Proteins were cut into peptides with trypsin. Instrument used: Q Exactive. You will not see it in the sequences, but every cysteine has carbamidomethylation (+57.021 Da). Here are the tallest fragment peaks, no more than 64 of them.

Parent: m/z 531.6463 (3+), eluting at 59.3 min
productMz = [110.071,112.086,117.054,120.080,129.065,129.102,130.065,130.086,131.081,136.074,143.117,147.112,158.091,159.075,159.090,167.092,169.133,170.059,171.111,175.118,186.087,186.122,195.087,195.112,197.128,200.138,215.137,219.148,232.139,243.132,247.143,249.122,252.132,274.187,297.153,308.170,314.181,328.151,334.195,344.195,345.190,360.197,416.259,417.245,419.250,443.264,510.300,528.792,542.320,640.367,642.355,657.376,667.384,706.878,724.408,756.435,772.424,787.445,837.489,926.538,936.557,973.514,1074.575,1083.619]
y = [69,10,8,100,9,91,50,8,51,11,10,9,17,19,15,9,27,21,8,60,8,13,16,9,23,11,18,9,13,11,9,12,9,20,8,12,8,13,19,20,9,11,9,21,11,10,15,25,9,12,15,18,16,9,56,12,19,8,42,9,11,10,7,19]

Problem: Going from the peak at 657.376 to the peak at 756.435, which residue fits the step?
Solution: The observed gap, 99.059, agrees with the residue mass of valine (V), 99.068.

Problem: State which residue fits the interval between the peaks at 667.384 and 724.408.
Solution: Spacing 57.024 -> glycine (G), residue mass 57.021.

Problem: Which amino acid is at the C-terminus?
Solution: R, arginine.

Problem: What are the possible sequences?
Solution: KGQPVFVLGHLLER
P(correct): 0.99
Other contenders: none

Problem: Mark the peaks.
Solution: H immonium 110.071, R-NH3 immonium 112.086, F immonium 120.080, internal LG-CO 143.117, y(1)-NH3 158.091, internal GH-CO 167.092, internal PV-CO 169.133, internal LG 171.111, y(1) 175.118, internal GQ 186.087, b(2) 186.122, internal GH 195.087, internal PV 197.128, internal LE-CO 215.137, internal LE 243.132, b(5)-NH3²⁺ 247.143, b(3)-NH3 297.153, internal LGH 308.170, b(3) 314.181, y(5)²⁺ 334.195, internal PVF 344.195, y(3) 417.245, y(7)²⁺ 419.250, internal PVFV 443.264, b(5) 510.300, y(9)²⁺ 542.320, y(11)²⁺ 640.367, b(6) 657.376, y(5) 667.384, y(6) 724.408, b(7) 756.435, y(7) 837.489, b(9) 926.538, y(8) 936.557, y(9) 1083.619

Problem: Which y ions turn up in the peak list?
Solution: y1, y3, y5, y6, y7, y8, y9 and y11.

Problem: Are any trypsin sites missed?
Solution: n = 1; after K1.

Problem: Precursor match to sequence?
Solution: The calculated m/z is 531.6472, so the error is -1.7 ppm.

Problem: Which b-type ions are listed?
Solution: b2, b3, b5, b6, b7 and b9.